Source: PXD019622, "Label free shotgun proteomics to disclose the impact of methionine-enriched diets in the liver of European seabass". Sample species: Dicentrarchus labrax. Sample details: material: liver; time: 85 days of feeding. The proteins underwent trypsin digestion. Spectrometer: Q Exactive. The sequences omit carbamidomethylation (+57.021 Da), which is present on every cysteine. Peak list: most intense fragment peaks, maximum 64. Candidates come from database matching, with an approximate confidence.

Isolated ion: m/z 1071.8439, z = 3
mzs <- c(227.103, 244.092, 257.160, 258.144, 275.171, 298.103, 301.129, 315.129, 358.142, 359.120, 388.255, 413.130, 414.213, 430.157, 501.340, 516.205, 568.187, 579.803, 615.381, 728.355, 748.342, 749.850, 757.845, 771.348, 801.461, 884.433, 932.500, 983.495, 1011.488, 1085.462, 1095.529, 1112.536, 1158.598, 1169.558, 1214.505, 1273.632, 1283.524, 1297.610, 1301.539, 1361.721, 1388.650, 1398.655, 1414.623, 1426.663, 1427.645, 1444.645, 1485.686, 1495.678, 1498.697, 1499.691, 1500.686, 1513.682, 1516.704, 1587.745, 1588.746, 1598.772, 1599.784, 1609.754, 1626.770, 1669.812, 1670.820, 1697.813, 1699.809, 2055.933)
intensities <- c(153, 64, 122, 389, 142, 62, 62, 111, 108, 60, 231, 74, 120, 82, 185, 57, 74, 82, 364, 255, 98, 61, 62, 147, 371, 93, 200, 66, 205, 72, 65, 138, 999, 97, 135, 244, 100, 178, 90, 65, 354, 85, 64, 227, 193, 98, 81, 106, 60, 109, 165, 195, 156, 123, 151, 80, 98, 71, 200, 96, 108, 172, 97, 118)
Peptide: IVDEDRPWTGQESLAQDDPEMWNLLQK, near certain, 99%
Elemental formula: C140H213N37O48S
Calculated mass: 3212.5084 Da
Precursor mass error: +0.4 ppm
Matched intensity: 86%
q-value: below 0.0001
Measured neutral mass: 3212.510 Da
Order not shown by the fragments: I1-R6, P7-W8, P19-E20, Q26-K27
Ion assignments: 227.103 (internal PE) | 244.092 (internal QD) | 257.160 (y2-H2O) | 258.144 (y2-NH3) | 275.171 (y2) | 301.129 (internal WN) | 315.129 (internal GQE) | 358.142 (internal PEM) | 359.120 (internal QDD) | 388.255 (y3) | 414.213 (internal WNL) | 430.157 (internal AQDD) | 501.340 (y4) | 516.205 (internal DEDR) | 579.803 (y9++) | 615.381 (y5) | 728.355 (b6) | 748.342 (b13-H2O++) | 749.850 (y12-H2O++) | 771.348 (internal PEMWNL) | 801.461 (y6) | 932.500 (y7) | 983.495 (a8) | 1011.488 (b8) | 1112.536 (b9) | 1158.598 (y9) | 1169.558 (b10) | 1273.632 (y10) | 1297.610 (b11) | 1388.650 (y11) | 1398.655 (a12) | 1426.663 (b12) | 1485.686 (a13) | 1495.678 (b13-H2O) | 1498.697 (y12-H2O) | 1499.691 (y12-NH3) | 1500.686 (y12-NH3 M+1) | 1513.682 (b13) | 1516.704 (y12) | 1587.745 (y13) | 1588.746 (y13 M+1) | 1598.772 (a14) | 1599.784 (a14 M+1) | 1609.754 (b14-NH3) | 1626.770 (b14) | 1669.812 (a15) | 1670.820 (a15 M+1) | 1697.813 (b15) | 2055.933 (b18)